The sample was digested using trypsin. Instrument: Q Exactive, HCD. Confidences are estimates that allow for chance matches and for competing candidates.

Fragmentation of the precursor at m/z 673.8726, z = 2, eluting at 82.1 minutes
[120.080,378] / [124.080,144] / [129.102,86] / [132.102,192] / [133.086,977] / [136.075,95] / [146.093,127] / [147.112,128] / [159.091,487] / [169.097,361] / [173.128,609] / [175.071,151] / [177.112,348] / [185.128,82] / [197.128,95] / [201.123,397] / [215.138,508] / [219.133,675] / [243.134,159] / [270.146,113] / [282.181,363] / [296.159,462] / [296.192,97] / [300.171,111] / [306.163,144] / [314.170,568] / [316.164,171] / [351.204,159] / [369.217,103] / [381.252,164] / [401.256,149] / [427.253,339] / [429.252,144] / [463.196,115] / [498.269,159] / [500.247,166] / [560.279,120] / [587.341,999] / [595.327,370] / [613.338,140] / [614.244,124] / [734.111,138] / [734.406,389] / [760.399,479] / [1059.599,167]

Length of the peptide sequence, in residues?
12 residues long.

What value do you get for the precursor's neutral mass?
A neutral mass of 1345.731 Da follows from (m/z − 1.00728) × 2.

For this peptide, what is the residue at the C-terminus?
Leucine or isoleucine [L/I].

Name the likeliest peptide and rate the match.
1. EIALWFPALSSI (0.99)

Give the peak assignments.
m/z 120.08: imm. F
m/z 132.10: y1
m/z 159.09: imm. W
m/z 169.10: internal PA
m/z 175.07: internal SS
m/z 185.13: internal IA
m/z 201.12: y2-H2O
m/z 215.14: a2
m/z 219.13: y2
m/z 243.13: b2
m/z 282.18: internal PAL
m/z 296.16: b3-H2O
m/z 300.17: internal LW
m/z 306.16: y3
m/z 314.17: b3
m/z 316.16: internal FPA
m/z 427.25: b4
m/z 587.34: y6
m/z 595.33: b5-H2O
m/z 613.34: b5
m/z 734.41: y7
m/z 760.40: b6

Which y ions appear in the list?
y1, y2, y3, y6 and y7.

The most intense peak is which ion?
It is y6 at m/z 587.341: the last 6 residues (PALSSI), charge 1+.